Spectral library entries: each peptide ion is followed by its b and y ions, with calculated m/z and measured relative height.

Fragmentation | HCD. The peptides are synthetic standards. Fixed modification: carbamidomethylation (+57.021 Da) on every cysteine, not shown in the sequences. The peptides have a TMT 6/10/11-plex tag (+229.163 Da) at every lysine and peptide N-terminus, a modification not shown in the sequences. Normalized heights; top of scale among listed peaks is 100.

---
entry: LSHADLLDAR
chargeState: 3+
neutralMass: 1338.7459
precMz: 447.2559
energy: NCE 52
msms:
  175.119: 52  # y1+
  246.156: 100  # y2+
  284.176: 21  # b3++
  319.695: 2  # b4++
  343.254: 89  # b1+
  361.183: 6  # y3+
  377.208: 12  # b5++
  430.286: 98  # b2+
  474.267: 3  # y4+
  567.345: 7  # b3+
  587.351: 5  # y5+
  702.378: 2  # y6+
  753.409: 1  # b5+

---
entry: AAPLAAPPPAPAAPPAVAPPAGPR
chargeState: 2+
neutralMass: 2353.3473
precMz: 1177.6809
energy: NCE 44
msms:
  175.119: 4  # y1+
  272.172: 4  # y2+
  301.207: 85  # b1+
  329.193: 5  # y3+
  372.244: 100  # b2+
  400.230: 2  # y4+
  469.297: 25  # b3+
  497.283: 4  # y5+
  582.381: 61  # b4+
  594.336: 33  # y6+
  653.418: 56  # b5+
  665.373: 12  # y7+
  724.456: 14  # b6+
  764.441: 6  # y8+
  767.430: 2  # y17++
  835.478: 5  # y9+
  932.531: 13  # y10+
  1029.584: 45  # y11+
  1100.621: 7  # y12+
  1171.658: 2  # y13+
  1268.711: 26  # y14+
  1339.748: 7  # y15+
  1436.801: 19  # y16+
  1533.854: 15  # y17+
  1630.906: 19  # y18+
  1701.943: 3  # y19+

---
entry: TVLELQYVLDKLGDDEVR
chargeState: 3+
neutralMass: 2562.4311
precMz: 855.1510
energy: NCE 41
msms:
  175.119: 54  # y1+
  274.187: 74  # y2+
  331.218: 52  # b1+
  403.230: 47  # y3+
  430.286: 51  # b2+
  518.257: 47  # y4+
  543.370: 42  # b3+
  580.827: 35  # y8++
  633.284: 4  # y5+
  638.341: 3  # y9++
  672.413: 100  # b4+
  690.305: 15  # y6+
  694.883: 4  # y10++
  744.417: 3  # y11++
  785.497: 35  # b5+
  803.389: 11  # y7+
  825.949: 3  # y12++
  881.032: 4  # b11++
  889.978: 2  # y13++
  913.556: 37  # b6+
  937.574: 1  # b12++
  946.520: 3  # y14++
  1011.041: 1  # y15++
  1023.598: 2  # b14++
  1067.583: 2  # y16++
  1076.619: 13  # b7+
  1081.111: 3  # b15++
  1145.633: 2  # b16++
  1160.647: 14  # y8+
  1175.687: 6  # b8+
  1195.167: 3  # b17++
  1275.674: 6  # y9+
  1288.771: 2  # b9+
  1388.758: 7  # y10+
  1403.798: 5  # b10+
  1487.827: 4  # y11+
  1650.890: 3  # y12+

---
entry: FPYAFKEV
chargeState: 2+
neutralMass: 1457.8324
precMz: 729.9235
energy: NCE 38
msms:
  376.231: 4  # y4++
  377.239: 100  # b1+
  474.291: 4  # b2+
  541.808: 3  # y7++
  604.387: 18  # y3+
  606.863: 7  # b6++
  637.355: 8  # b3+
  671.384: 9  # b7++
  708.392: 11  # b4+
  751.455: 17  # y4+
  822.492: 15  # y5+
  855.460: 4  # b5+
  985.556: 6  # y6+
  1082.608: 61  # y7+

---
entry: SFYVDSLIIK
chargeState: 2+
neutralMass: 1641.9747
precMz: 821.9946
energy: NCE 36
msms:
  317.202: 47  # b1+
  376.276: 100  # y1+
  464.271: 46  # b2+
  489.360: 67  # y2+
  602.444: 40  # y3+
  627.334: 62  # b3+
  715.528: 15  # y4+
  726.402: 30  # b4+
  802.560: 59  # y5+
  841.429: 86  # b5+
  917.587: 35  # y6+
  928.461: 49  # b6+
  1016.655: 25  # y7+
  1041.545: 54  # b7+
  1154.630: 48  # b8+
  1179.719: 17  # y8+
  1267.714: 19  # b9+
  1326.787: 9  # y9+

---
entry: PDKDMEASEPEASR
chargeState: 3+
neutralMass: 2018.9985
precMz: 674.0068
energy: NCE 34
msms:
  175.119: 27  # y1+
  262.151: 3  # y2+
  280.145: 3  # y5++
  333.188: 29  # y3+
  400.258: 7  # b3++
  442.250: 27  # b2+
  457.771: 100  # b4++
  462.231: 2  # y4+
  523.291: 12  # b5++
  559.283: 56  # y5+
  587.813: 34  # b6++
  623.331: 20  # b7++
  666.847: 19  # b8++
  688.326: 4  # y6+
  731.368: 68  # b9++
  775.358: 8  # y7+
  779.895: 5  # b10++
  789.885: 29  # y12++
  844.416: 22  # b11++
  846.395: 17  # y8+
  847.399: 7  # y13++
  879.935: 5  # b12++
  923.451: 14  # b13++
  975.438: 5  # y9+
  1106.478: 19  # y10+
  1221.505: 2  # y11+
  1461.730: 1  # b9+

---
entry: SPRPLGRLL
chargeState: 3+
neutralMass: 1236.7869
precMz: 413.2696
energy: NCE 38
msms:
  132.102: 14  # y1+
  245.186: 7  # y2+
  285.682: 55  # b3++
  317.202: 100  # b1+
  334.208: 2  # b4++
  334.726: 9  # y6++
  390.750: 10  # b5++
  401.287: 2  # y3+
  412.777: 1  # y7++
  414.255: 2  # b2+
  419.261: 18  # b6++
  458.309: 41  # y4+
  461.303: 16  # y8++
  497.311: 2  # b7++
  570.356: 3  # b3+
  571.393: 23  # y5+
  668.445: 59  # y6+
  837.514: 2  # b6+

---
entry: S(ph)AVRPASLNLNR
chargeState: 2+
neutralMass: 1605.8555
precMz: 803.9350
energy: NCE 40
msms:
  175.119: 100  # y1+
  289.162: 12  # y2+
  402.246: 12  # y3+
  442.751: 4  # y8++
  516.289: 5  # y4+
  520.802: 4  # y9++
  629.373: 4  # y5+
  716.405: 15  # y6+
  787.442: 6  # y7+
  884.495: 76  # y8+
  1318.708: 11  # b10+